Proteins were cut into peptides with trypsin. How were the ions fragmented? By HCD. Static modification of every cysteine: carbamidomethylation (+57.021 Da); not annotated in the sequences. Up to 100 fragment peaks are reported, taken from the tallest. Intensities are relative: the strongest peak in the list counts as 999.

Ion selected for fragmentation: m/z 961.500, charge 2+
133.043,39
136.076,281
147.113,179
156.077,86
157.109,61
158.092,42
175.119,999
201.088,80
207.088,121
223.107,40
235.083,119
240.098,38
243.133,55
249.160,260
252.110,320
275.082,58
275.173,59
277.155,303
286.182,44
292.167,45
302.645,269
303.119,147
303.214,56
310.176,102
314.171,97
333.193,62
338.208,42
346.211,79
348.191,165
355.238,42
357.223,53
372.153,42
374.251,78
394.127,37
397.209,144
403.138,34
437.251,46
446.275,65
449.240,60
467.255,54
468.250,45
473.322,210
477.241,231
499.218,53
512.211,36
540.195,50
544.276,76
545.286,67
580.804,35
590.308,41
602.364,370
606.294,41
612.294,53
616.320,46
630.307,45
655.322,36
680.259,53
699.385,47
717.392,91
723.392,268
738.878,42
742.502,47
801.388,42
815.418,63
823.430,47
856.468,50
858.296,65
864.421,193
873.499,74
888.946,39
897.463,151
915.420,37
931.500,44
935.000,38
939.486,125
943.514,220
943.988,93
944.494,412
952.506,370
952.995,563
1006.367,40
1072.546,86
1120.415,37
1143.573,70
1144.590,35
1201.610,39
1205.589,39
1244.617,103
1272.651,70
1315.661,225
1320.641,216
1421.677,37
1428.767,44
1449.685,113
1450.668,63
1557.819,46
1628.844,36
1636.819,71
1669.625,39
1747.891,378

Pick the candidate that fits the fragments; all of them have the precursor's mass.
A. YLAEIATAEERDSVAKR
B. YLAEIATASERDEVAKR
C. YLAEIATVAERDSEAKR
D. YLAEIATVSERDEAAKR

Choose B, YLAEIATASERDEVAKR.

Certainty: 0.99
Assignments: 136.076 (imm(Y)); 157.109 (y1-H2O); 158.092 (y1-NH3); 175.119 (y1); 201.088 (int AE); 243.133 (int EI); 249.160 (a2); 277.155 (b2); 286.182 (y2-NH3); 303.214 (y2); 314.171 (int LAE); 348.191 (b3); 357.223 (y3-NH3); 374.251 (y3); 449.240 (a4); 473.322 (y4); 477.241 (b4); 545.286 (y9^2+); 580.804 (y10^2+); 602.364 (y5); 699.385 (y6-H2O); 717.392 (y6); 723.392 (y13^2+); 801.388 (b15-H2O^2+); 815.418 (b8-H2O); 823.430 (y15^2+); 856.468 (y7-NH3); 873.499 (y7); 952.506 (parent-H2O^2+); 952.995 (parent-NH3^2+); 1072.546 (y9-NH3); 1143.573 (y10-NH3); 1244.617 (y11-NH3); 1315.661 (y12-NH3); 1320.641 (b12); 1428.767 (y13-NH3); 1449.685 (b13); 1628.844 (y15-NH3); 1747.891 (b16)